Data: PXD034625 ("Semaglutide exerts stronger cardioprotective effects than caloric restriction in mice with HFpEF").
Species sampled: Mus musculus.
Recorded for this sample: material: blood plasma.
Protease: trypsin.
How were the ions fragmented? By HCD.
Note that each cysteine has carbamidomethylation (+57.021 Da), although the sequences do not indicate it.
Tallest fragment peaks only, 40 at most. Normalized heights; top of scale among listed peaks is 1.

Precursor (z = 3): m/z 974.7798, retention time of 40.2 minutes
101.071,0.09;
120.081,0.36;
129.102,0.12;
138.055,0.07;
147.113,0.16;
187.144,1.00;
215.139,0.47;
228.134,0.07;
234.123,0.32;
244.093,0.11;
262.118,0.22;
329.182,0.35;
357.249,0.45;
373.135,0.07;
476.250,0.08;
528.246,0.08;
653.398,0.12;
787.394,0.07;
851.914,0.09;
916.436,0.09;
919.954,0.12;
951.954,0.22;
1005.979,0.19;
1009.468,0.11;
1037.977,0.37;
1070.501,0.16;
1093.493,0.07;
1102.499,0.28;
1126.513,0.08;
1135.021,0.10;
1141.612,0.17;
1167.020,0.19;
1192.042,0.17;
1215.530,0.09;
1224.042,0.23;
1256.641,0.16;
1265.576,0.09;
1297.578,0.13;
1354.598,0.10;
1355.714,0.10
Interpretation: TLNFNEEGDAEEAM[Oxidation]VDNW[Dioxidation]RPAQPLK 0.85
Modifications: oxidation on M14 and dioxidation on W18
Chemical formula: C124H188N34O46S
Monoisotopic mass: 2921.3138 Da
Mass error: +1.3 ppm
Share of listed intensity explained: 97%
Cleavages seen: 17 of 24
Measured neutral mass: 2921.318 Da
Order taken from the database: T1-L2, A13-M14, N17-R19, P20-Q22, P23-L24
Peak assignments:
y1 +K: 147.11
y3 +PL: 357.25
y6 +PAQ: 653.40
y9 +NW[Dioxidation]R: 1141.61
y10 +D: 1256.64
y11 +V: 1355.71
y13++ +AM[Oxidation]: 787.39
y14++ +E: 851.91
y15++ +E: 916.44
y16++ +A: 951.95
y17++ +D: 1009.47
y18++ +G: 1037.98
y19++ +E: 1102.50
y20++ +E: 1167.02
y21++ +N: 1224.04
y22++ +F: 1297.58
y23++ +N: 1354.60
b2 +TL: 215.14
b3 +N: 329.18
b4 +F: 476.25
y1-H2O: 129.10
y16-CH4SO++: 919.95
y18-CH4SO++: 1005.98
y19-CH4SO++: 1070.50
y19-H2O++: 1093.49
y20-CH4SO++: 1135.02
y21-CH4SO++: 1192.04
y21-NH3++: 1215.53
y22-CH4SO++: 1265.58
a2: 187.14
internal-LN: 228.13
internal-NF-CO: 234.12
internal-NE: 244.09
internal-NF: 262.12
internal-NEE: 373.14
imm. Q: 101.07
imm. F: 120.08